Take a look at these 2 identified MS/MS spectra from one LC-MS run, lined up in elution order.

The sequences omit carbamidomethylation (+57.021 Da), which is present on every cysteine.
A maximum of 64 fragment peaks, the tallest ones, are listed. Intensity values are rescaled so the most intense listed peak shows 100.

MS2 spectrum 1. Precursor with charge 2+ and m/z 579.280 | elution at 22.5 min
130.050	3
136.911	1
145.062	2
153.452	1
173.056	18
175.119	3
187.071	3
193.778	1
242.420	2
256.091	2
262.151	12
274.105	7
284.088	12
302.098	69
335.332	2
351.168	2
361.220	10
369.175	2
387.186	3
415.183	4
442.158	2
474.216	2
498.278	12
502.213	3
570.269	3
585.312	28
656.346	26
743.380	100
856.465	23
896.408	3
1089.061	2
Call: DGEISASHVSR
Reliability: almost certain
Competing matches: none in contention
Assignments: 145.06 = a2; 173.06 = b2; 175.12 = y1; 187.07 = int GE; 262.15 = y2; 274.11 = a3; 284.09 = b3-H2O; 302.10 = b3; 361.22 = y3; 387.19 = a4; 415.18 = b4; 474.22 = a5; 498.28 = y4; 502.21 = b5; 585.31 = y5; 656.35 = y6; 743.38 = y7; 856.47 = y8; 896.41 = b9

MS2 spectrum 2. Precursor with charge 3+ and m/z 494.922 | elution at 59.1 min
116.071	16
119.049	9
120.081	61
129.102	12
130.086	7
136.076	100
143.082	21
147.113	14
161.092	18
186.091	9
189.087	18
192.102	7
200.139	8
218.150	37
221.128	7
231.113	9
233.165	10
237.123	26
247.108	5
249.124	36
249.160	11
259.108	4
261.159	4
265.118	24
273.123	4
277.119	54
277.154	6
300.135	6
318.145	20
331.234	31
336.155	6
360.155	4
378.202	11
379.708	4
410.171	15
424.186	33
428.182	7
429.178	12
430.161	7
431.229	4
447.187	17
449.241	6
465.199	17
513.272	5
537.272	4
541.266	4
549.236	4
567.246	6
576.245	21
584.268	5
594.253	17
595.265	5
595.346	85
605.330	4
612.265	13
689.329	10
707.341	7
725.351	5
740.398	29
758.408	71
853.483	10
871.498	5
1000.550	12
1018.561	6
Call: STFQ[Deamidated]FLYTYIAK
Reliability: almost certain
Competing matches: none in contention
Assignments: 120.08 = immonium F; 129.10 = y1-H2O; 130.09 = y1-NH3; 136.08 = immonium Y; 147.11 = y1; 161.09 = a2; 189.09 = b2; 200.14 = y2-H2O; 218.15 = y2; 221.13 = int TF-CO; 231.11 = int TF-H2O; 233.17 = int FL-CO; 237.12 = int YT-CO; 247.11 = int YT-H2O; 249.12 = int TF; 249.16 = int LY-CO; 261.16 = int FL; 265.12 = int YT; 277.12 = int FQ[Deamidated]; 277.15 = int LY; 318.15 = b3-H2O; 331.23 = y3; 336.16 = b3; 378.20 = int LYT; 379.71 = y6^2; 410.17 = int YTY-H2O; 424.19 = int FQ[Deamidated]F; 428.18 = int YTY; 447.19 = b4-H2O; 449.24 = int TYIA; 465.20 = b4; 537.27 = int FQ[Deamidated]FL; 541.27 = int LYTY; 584.27 = a5; 594.25 = b5-H2O; 595.35 = y5; 612.27 = b5; 707.34 = b6-H2O; 725.35 = b6; 740.40 = y6-H2O; 758.41 = y6; 853.48 = y7-H2O; 871.50 = y7; 1000.55 = y8-H2O; 1018.56 = y8

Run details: The sample was obtained from Homo sapiens. Precursor fragmentation: HCD.